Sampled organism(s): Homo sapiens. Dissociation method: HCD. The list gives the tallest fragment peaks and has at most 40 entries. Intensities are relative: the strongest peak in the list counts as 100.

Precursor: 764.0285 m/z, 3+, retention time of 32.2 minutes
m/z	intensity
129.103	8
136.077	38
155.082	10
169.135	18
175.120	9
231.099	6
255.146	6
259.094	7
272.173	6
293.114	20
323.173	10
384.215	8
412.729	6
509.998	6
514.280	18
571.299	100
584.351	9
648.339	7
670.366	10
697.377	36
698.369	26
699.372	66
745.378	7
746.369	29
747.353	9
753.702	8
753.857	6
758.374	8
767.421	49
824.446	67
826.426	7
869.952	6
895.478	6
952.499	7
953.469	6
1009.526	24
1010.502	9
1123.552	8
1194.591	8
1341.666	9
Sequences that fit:
#1 GSDM(ox)RTERFGQGGAGPVGGQGPR, probability 90%
Matched intensity: 50%
Cleavages seen: 12 of 22
Protein match: Splicing factor, proline- and glutamine-rich (SFPQ, P23246)
Species: Homo sapiens
Order not fixed by the main ion series: G1-R8, G10-Q11, G19-G21
Matched peaks:
y6	571.299
y9	824.446
y8	767.421
y12	1009.526
y5	514.280
y7	670.366
internal GP	155.082
y1	175.120
y15	1341.666
y14	1194.591
y8²⁺	384.215
y11	952.499
y10	895.478
internal TE	231.099
y2	272.173
y9²⁺	412.729
y2-NH3	255.146